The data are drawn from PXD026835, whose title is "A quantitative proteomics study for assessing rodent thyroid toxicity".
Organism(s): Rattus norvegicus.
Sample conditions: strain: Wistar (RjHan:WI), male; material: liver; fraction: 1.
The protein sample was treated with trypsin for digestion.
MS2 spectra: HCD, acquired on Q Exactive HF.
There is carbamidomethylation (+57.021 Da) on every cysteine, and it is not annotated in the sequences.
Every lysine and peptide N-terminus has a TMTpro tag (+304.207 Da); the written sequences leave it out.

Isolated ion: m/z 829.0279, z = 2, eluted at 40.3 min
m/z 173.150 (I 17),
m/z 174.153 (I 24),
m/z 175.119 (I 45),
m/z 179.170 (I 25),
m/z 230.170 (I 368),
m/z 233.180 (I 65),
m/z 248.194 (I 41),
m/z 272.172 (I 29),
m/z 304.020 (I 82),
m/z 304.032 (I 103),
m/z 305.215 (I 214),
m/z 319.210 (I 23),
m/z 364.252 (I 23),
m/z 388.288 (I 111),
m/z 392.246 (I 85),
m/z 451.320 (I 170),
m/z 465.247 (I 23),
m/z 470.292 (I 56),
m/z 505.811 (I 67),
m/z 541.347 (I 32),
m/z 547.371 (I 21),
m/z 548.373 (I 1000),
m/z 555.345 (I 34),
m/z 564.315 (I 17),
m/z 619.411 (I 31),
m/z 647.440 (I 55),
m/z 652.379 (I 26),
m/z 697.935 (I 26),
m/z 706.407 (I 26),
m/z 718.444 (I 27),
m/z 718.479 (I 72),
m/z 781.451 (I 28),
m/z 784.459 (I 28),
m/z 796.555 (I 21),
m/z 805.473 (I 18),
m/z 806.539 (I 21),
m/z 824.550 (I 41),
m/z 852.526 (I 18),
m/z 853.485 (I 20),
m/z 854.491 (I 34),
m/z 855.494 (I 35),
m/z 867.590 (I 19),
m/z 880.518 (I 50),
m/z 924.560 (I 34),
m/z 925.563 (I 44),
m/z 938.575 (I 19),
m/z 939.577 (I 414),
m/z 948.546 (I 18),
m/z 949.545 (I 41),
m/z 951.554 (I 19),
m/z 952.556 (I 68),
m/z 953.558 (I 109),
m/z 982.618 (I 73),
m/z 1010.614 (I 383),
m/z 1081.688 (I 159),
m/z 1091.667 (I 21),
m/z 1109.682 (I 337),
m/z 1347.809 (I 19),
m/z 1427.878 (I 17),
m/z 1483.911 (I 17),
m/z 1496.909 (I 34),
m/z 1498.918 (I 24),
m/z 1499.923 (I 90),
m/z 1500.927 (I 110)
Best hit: SKDAVPK
Posterior probability: 99%
Modifications: only the fixed ones | Molecular formula: C56[13C]21H132N12[15N]6O20 | Calculated mass: 1656.0392 Da | Mass error: +1.2 ppm | Intensity explained: 60% | Order not fixed by the main ion series: none
Assignments:
305.215 tag ion
364.252 a1
392.246 b1
451.320 y1
505.811 b4(2+)
548.373 y2
555.345 b5(2+)
647.440 y3
718.444 int(KDAV)
718.479 y4
796.555 a2
806.539 b2-H2O
824.550 b2
939.577 b3
982.618 a4
1010.614 b4
1081.688 a5
1091.667 b5-H2O
1109.682 b5